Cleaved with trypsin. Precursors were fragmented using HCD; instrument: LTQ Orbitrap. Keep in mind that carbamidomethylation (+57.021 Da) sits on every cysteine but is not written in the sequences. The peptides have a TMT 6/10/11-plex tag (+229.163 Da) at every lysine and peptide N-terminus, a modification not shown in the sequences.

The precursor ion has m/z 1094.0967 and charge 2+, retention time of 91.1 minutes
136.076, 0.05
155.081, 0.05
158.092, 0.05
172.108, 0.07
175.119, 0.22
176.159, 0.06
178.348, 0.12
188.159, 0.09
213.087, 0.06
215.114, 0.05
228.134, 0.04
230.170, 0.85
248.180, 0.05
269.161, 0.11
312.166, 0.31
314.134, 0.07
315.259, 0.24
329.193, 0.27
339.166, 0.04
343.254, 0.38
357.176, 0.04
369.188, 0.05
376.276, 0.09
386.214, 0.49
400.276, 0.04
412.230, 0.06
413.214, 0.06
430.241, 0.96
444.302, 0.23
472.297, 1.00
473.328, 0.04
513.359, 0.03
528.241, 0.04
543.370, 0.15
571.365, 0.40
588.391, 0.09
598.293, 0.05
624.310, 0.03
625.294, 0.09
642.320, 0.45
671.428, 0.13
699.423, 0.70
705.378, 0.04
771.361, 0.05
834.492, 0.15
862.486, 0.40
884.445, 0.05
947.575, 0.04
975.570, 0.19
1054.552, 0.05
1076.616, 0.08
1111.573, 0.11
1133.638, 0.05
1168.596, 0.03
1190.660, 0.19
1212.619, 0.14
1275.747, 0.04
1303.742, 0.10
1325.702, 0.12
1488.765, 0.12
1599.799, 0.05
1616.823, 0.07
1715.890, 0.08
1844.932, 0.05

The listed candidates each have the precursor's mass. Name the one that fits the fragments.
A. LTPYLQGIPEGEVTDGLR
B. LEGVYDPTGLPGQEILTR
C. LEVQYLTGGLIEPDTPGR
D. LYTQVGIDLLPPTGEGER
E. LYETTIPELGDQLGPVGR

C. Counting the matched b and y ions gives 4 for A, 5 for B, 24 for C, 4 for D and 3 for E.

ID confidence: 0.99
Marked peaks: 136.08 is imm(Y), 155.08 is int PG, 158.09 is y1-NH3, 175.12 is y1, 213.09 is int PD, 215.11 is y2-NH3, 228.13 is int VQ, 230.17 is tag ion, 312.17 is y3-NH3, 314.13 is int PDT, 315.26 is a1, 329.19 is y3, 339.17 is int EVQ-H2O, 343.25 is b1, 357.18 is int EVQ, 412.23 is y4-H2O, 413.21 is y4-NH3, 430.24 is y4, 444.30 is a2, 472.30 is b2, 528.24 is y5-NH3, 543.37 is a3, 571.37 is b3, 624.31 is y6-H2O, 625.29 is y6-NH3, 642.32 is y6, 671.43 is a4, 699.42 is b4, 771.36 is y7, 834.49 is a5, 862.49 is b5, 884.45 is y8, 947.58 is a6, 975.57 is b6, 1054.55 is y10, 1076.62 is b7, 1111.57 is y11, 1133.64 is b8, 1190.66 is b9, 1212.62 is y12, 1275.75 is a10, 1303.74 is b10, 1325.70 is y13, 1488.77 is y14, 1599.80 is y15-NH3, 1616.82 is y15, 1715.89 is y16, 1844.93 is y17